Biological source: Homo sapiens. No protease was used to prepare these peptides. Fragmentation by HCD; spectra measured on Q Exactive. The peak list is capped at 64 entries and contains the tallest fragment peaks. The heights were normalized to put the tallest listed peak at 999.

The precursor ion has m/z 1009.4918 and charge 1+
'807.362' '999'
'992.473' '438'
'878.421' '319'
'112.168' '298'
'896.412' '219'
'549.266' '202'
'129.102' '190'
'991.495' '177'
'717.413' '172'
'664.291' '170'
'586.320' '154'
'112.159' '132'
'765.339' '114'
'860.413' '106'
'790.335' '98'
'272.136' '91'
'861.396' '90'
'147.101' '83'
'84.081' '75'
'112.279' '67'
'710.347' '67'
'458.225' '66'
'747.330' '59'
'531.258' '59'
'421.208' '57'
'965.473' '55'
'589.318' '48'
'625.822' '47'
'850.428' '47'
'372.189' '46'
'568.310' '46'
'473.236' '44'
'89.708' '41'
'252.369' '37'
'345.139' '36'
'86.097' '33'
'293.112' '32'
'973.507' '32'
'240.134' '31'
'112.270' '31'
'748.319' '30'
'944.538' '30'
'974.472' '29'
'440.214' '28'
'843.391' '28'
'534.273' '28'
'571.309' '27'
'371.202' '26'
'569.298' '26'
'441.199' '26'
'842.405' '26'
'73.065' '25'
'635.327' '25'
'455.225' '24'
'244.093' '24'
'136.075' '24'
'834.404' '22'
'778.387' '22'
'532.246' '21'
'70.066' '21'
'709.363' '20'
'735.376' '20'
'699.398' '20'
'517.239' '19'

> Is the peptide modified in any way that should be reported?
The answer is no.

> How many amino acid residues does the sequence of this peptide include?
Length: 9 residues.

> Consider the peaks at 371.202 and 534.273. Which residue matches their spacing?
Difference 163.071, in line with tyrosine (Y) (residue mass 163.063).

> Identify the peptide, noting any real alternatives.
RDVYTGDAL
Probability: 98%

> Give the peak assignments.
immonium L/I: 86.097
immonium Y: 136.075
int(GDA): 244.093
b2+: 272.136
int(TGDA): 345.139
b3+: 371.202
int(VYTG): 421.208
y5-H2O+: 458.225
b4-NH3+: 517.239
b4+: 534.273
b5+: 635.327
b7-NH3+: 790.335
b7+: 807.362
precursor-H2O+: 991.495
precursor-NH3+: 992.473

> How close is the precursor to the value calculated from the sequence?
Taking 1009.4949 as the calculated m/z, the error equals -3.1 ppm.